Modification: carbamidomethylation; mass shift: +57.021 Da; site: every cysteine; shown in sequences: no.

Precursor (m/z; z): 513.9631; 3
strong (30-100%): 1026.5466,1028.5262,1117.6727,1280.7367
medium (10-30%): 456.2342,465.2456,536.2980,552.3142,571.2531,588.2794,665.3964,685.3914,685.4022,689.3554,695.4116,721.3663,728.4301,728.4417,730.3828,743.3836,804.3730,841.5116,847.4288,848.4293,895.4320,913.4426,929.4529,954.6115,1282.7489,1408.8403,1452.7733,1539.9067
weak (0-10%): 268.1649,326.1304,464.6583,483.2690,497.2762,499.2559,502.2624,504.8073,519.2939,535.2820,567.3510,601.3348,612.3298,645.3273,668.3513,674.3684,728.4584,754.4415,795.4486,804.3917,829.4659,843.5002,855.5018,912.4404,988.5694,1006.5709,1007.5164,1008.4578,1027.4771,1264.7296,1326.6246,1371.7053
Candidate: MKYYLIRPSLQK (0.99)
PTMs: none
Formula: C72H118N18O17S
Precursor mass error: +2.1 ppm
Explained intensity: 21%
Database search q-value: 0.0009
Precursor neutral mass: 1538.867 Da
Residues the ladder does not order: R7-K12
Assignments:
728.4417,y6
954.6115,y8
1117.6727,y9
1280.7367,y10
1408.8403,y11

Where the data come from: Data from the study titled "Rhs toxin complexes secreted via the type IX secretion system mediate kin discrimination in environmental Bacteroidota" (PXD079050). Sampled organism(s): Chryseobacterium nematophagum. Recorded for this sample: material: culture supernatant (secreted proteins); time: overnight culture; extract: TCA precipitation. Proteolysis: trypsin. MS used: timsTOF HT.